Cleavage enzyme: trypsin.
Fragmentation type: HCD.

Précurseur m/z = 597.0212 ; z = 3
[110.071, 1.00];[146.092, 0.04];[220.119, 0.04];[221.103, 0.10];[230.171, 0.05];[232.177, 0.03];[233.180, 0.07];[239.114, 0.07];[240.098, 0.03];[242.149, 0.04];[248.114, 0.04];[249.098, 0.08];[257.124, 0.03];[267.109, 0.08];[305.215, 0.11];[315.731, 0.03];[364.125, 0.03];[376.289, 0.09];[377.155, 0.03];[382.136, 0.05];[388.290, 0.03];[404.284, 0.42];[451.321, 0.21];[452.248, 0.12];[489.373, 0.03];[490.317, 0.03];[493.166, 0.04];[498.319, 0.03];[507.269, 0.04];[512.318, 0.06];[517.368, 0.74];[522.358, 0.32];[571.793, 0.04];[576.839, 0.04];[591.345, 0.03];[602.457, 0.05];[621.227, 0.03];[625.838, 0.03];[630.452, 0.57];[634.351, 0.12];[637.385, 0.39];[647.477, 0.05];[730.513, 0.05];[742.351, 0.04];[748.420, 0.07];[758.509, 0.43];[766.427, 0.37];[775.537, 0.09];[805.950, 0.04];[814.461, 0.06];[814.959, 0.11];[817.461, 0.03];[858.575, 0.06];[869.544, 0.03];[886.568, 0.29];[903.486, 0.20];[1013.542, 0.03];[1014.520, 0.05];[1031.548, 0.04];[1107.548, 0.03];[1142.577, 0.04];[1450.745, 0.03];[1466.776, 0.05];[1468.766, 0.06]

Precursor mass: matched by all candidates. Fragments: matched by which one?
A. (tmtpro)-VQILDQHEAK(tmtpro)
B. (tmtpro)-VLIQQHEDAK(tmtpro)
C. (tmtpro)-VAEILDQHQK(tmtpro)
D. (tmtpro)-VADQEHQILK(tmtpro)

B.

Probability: 99%
What each peak is:
immonium H: 110.071
internal-HE-CO: 239.114
internal-IQ: 242.149
internal-HE-H2O: 249.098
internal-QQ: 257.124
internal-HE: 267.109
cleaved tag: 305.215
internal-HED-H2O: 364.125
a1: 376.289
internal-HED: 382.136
b1: 404.284
y1: 451.321
y5++: 452.248
a2: 489.373
y6-H2O++: 507.269
b6++: 512.318
b2: 517.368
y2: 522.358
y7-NH3++: 571.793
b7++: 576.839
precursor-NH3+++: 591.345
a3: 602.457
b8-NH3++: 625.838
b3: 630.452
b8++: 634.351
y3: 637.385
a4: 730.513
y4-H2O: 748.420
b4: 758.509
y4: 766.427
a5: 858.575
b5-NH3: 869.544
b5: 886.568
y5: 903.486
y6-H2O: 1013.542
y6-NH3: 1014.520
y6: 1031.548
y7-NH3: 1142.577